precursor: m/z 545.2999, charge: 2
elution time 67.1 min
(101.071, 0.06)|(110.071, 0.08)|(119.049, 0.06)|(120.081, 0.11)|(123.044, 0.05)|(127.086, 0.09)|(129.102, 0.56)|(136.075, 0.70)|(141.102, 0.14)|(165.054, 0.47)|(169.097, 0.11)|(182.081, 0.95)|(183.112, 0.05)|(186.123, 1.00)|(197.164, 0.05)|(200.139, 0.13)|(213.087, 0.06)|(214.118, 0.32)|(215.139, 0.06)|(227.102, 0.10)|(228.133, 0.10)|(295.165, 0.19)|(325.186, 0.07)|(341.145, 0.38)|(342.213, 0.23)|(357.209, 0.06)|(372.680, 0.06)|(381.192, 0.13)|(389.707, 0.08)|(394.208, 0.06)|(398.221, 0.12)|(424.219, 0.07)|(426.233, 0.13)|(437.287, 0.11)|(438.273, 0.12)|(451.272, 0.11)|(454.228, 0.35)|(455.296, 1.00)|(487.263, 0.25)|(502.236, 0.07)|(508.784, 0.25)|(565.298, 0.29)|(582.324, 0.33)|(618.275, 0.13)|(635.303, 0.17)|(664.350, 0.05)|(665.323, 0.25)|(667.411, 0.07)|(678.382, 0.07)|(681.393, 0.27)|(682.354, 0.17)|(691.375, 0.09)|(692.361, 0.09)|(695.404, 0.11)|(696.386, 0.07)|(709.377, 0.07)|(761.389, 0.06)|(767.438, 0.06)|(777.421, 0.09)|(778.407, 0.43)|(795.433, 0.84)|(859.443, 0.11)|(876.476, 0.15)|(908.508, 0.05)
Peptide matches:
- NVKIPENIY	very strong, 99%
Calculated monoisotopic mass: 1088.5866 Da
Precursor mass error: -1.2 ppm
Share of listed intensity explained: 62%
Cleavages seen: 6 of 8
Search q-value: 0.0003
Neutral mass: 1088.585 Da
Termini: one end was not made by the enzyme
Annotated peaks: {"136.075": "immonium Y", "182.081": "y1", "186.123": "a2", "200.139": "int. NI-CO", "214.118": "b2", "227.102": "int. PE", "228.133": "int. NI", "295.165": "y2", "325.186": "b3-NH3", "341.145": "int. PEN", "342.213": "b3", "389.707": "b7-NH3 2+", "398.221": "b7 2+", "437.287": "b4-H2O", "438.273": "b4-NH3", "454.228": "int. IPEN", "455.296": "b4", "618.275": "y5-NH3", "635.303": "y5", "681.393": "b6", "767.438": "a7", "777.421": "b7-H2O", "778.407": "b7-NH3", "795.433": "b7", "876.476": "y7"}

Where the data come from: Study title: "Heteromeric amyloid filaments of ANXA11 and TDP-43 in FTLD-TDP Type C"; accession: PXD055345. Derived from Homo sapiens. The sample: material: prefrontal cortex, sarkosyl-insoluble filament extract; clinical group: FTLD-TDP type C; extract: sarkosyl-insoluble, chymotrypsin digest; fraction: 2. Cleavage enzyme: chymotrypsin. Note that the data were acquired on Q Exactive Plus with HCD fragmentation.